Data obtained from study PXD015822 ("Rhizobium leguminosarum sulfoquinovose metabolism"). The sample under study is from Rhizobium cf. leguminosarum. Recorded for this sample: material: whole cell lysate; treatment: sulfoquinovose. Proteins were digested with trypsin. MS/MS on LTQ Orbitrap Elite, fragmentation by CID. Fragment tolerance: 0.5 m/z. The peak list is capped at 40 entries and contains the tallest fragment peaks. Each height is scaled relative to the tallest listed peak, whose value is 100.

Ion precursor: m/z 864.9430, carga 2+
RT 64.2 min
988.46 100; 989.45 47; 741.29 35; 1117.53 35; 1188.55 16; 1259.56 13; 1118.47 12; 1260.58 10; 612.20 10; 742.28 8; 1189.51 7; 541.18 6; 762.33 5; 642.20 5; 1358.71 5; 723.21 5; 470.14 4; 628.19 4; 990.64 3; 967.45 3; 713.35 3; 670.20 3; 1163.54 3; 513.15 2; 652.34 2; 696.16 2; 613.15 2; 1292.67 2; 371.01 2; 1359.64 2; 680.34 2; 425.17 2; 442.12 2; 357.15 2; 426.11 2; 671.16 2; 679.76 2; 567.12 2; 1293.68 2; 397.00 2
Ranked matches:
1) ADAIVAAEPEPVEYVR | 0.99
PTMs: none
Formula: C77H121N19O26
Explained intensity: 91%
Bonds covered: 8 of 15
Measured neutral mass: 1727.871 Da
Fragment assignments:
- 371.01: b4
- 470.14: b5
- 513.15: a6
- 541.18: b6
- 612.20: b7
- 613.15: b7 isotope
- 713.35: a8
- 723.21: b8-18
- 741.29: b8
- 742.28: b8 isotope
- 762.33: y6
- 967.45: b10
- 988.46: y8
- 989.45: y8 isotope
- 1117.53: y9
- 1118.47: y9 isotope
- 1163.54: b12
- 1188.55: y10
- 1189.51: y10 isotope
- 1259.56: y11
- 1260.58: y11 isotope
- 1292.67: b13
- 1293.68: b13 isotope
- 1358.71: y12
- 1359.64: y12 isotope